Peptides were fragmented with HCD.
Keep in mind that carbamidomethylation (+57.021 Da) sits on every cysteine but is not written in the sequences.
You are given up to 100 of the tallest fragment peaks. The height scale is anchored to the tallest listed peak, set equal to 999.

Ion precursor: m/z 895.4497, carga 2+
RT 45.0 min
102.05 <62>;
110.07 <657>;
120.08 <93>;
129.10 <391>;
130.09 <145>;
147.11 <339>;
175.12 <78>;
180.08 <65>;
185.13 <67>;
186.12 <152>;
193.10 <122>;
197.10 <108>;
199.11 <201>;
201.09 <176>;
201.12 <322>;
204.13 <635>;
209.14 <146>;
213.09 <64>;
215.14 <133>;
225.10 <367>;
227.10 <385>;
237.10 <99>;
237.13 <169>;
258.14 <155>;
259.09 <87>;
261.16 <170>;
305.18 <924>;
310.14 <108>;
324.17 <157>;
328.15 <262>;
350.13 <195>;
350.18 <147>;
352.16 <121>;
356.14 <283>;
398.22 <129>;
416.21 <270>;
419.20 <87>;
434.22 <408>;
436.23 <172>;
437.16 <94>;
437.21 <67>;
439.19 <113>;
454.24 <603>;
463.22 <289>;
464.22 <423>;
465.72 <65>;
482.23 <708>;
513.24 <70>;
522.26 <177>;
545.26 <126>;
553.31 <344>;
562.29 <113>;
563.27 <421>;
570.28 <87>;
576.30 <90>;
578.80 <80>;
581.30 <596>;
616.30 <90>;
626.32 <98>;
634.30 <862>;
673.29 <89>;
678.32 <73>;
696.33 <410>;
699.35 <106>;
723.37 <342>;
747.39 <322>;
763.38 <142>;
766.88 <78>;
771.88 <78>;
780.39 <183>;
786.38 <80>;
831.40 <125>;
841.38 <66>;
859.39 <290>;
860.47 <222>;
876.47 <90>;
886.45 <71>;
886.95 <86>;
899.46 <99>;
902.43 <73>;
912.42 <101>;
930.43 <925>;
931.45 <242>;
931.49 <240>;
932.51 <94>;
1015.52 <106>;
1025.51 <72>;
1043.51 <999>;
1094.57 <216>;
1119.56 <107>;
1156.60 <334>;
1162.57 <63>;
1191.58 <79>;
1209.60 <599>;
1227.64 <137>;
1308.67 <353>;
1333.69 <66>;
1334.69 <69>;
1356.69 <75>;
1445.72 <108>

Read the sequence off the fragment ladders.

Neutral precursor mass: 1788.885 Da, from m/z 895.4497 at charge 2+.

y-ion ladder, read starting at the C-terminus, from H2O plus a proton (19.018):
y1 147.11: +128.09 = K
y2 204.13: +57.02 = G
y3 305.18: +101.05 = T
y4 434.22: +129.04 = E
y5 563.27: +129.05 = E
y6 634.30: +71.03 = A
y7 747.39: +113.09 = L/I
y8 860.47: +113.08 = L/I
y10 1094.57: +234.10 = possibly A + Y, or F + S, or H + P (order not shown)
y11 1209.60: +115.03 = D
y12 1308.67: +99.07 = V
y13 1445.72: +137.05 = H
The gap from the last y ion to the whole peptide (MH+) is 344.17, which corresponds to an unresolved gap

b series, N-terminal end first, starting from the mass of a proton (1.007):
b 258.14: +257.13 = possibly A + W, or E + K, or R + T (order not shown)
b 482.23: +224.09 = possibly H + S (order not shown)
b 581.30: +99.07 = V
b 696.33: +115.03 = D
b 859.39: +163.06 = Y
b 930.43: +71.04 = A
b 1043.51: +113.08 = L/I
b 1156.60: +113.09 = L/I
b 1227.64: +71.04 = A
b 1356.69: +129.05 = E

The complement of y 1445.72 lies 87.04 from b 258.14: S

These singly charged ions give only part of the sequence: <gap 257.13>SHVDYALLAEETGK. Mass does not tell L from I, so L stands for either.

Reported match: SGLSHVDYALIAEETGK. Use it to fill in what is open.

SGL accounts for the 257.13 gap (calc. 257.138).
Peptide mass: 1788.889 Da (calculated).

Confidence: 99%
Explained peaks: b10 at 1043.51; b9 at 930.43; y3 at 305.18; y6 at 634.30; b5 at 482.23; imm. H at 110.07; y2 at 204.13; a5 at 454.24; y11 at 1209.60; b6 at 581.30; b5-H2O at 464.22; y5 at 563.27; b7 at 696.33; y4 at 434.22; y1-H2O at 129.10; int. SH at 225.10; y12 at 1308.67; a6 at 553.31; y13++ at 723.37; y1 at 147.11; b11 at 1156.60; int. LS at 201.12; y7 at 747.39; b8 at 859.39; int. DYAL at 463.22; y4-H2O at 416.21; y8 at 860.47; y10 at 1094.57; int. DYA at 350.13; b10++ at 522.26; int. AE at 201.09; int. HV at 237.13; int. SHV at 324.17; b3 at 258.14; y2-H2O at 186.12; int. HV-CO at 209.14; y1-NH3 at 130.09; b12 at 1227.64; y5-H2O at 545.26; a8 at 831.40; int. HVD at 352.16; int. SHVD at 439.19; y13 at 1445.72; int. SH-CO at 197.10; a10 at 1015.52; b9-H2O at 912.42; y6-H2O at 616.30; int. EE at 259.09; prec-H2O++ isotope at 886.95; b11++ at 578.80; y11-H2O at 1191.58; y14++ at 766.88; b13 at 1356.69; b7-H2O at 678.32; a9 at 902.43; b10-H2O at 1025.51; prec-H2O++ at 886.45; int. AL at 185.13; b8-H2O at 841.38; b9++ at 465.72; imm. E at 102.05